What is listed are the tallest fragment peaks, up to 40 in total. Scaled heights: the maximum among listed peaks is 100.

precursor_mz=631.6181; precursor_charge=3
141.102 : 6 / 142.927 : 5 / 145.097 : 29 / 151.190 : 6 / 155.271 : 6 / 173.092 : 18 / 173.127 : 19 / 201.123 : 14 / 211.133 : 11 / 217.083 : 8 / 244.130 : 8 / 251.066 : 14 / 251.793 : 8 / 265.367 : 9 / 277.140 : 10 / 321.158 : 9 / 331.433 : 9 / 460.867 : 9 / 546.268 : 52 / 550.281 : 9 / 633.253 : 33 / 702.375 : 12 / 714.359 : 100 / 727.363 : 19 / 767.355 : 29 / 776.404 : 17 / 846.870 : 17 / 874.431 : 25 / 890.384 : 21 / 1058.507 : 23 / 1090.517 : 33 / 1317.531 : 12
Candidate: LSC[Carbamidomethyl]SYSHWSAPAPQC[Propionamide]K
Chance of being right: 40%
Alternatives: anything else [60%]
Measured neutral mass: 1891.832 Da
Interpreted peaks: {"y(2) +C[Propionamide]K": 321.158, "y(4) +PQ": 546.268, "y(6) +PA": 714.359, "y(9) +WSA": 1058.507, "y(14) 2+": 846.870, "y(15) 2+ +S": 890.384, "b(2) +LS": 201.123, "a(2)": 173.127}

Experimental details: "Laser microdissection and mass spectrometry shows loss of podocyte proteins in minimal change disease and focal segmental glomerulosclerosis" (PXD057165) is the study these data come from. In terms of species, the sample is from Homo sapiens. Sample details: material: kidney glomeruli (laser-microdissected, FFPE biopsy); clinical group: primary focal segmental glomerulosclerosis. Proteins were digested with trypsin. MS/MS acquired on Q Exactive.